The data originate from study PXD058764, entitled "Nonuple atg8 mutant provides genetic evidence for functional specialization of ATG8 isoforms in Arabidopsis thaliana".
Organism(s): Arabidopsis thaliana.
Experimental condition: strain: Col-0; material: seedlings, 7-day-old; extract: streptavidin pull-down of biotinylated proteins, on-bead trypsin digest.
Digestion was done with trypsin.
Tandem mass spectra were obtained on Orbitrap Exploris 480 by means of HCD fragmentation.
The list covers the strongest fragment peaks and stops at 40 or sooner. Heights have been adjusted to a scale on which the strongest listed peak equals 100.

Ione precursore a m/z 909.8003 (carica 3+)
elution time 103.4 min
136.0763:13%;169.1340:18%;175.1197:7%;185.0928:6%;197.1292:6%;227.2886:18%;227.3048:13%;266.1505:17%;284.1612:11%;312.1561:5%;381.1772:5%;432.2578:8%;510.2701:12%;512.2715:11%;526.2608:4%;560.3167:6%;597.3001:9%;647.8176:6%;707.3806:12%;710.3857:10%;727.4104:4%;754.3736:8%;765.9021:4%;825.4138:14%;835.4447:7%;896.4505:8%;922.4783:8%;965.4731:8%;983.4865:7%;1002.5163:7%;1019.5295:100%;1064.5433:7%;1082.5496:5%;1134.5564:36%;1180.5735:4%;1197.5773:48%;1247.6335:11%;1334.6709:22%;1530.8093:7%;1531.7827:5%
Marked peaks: 175.1197 is y1 +R, 432.2578 is y4 +GSL, 560.3167 is y5 +Q, 707.3806 is y6 +F, 835.4447 is y7 +Q, 922.4783 is y8 +S, 1019.5295 is y9 +P, 510.2701 is y9²⁺, 1134.5564 is y10 +D, 1247.6335 is y11 +I, 1334.6709 is y12 +S, 1530.8093 is y14 +PV, 765.9021 is y14²⁺, 597.3001 is b7, 710.3857 is b8 +L, 825.4138 is b9 +D, 896.4505 is b10 +A, 983.4865 is b11 +S, 1082.5496 is b12 +V, 1197.5773 is b13 +D, 965.4731 is b11-H2O, 1064.5433 is b12-H2O, 169.1340 is internal-PV-CO, 185.0928 is internal-PS, 197.1292 is internal-PV, 266.1505 is internal-PVS-H2O, 284.1612 is internal-PVS, 312.1561 is internal-VDP, 512.2715 is internal-PVSID, 526.2608 is internal-PGASNV
Call: APGASNVLDASVDPVSIDPSQFQGSLR (90%)
Mods: none; Calculated mass: 2726.3511 Da; Matched intensity: 84%; Order not fixed by the main ion series: A1-V7, P14-V15, G24-L26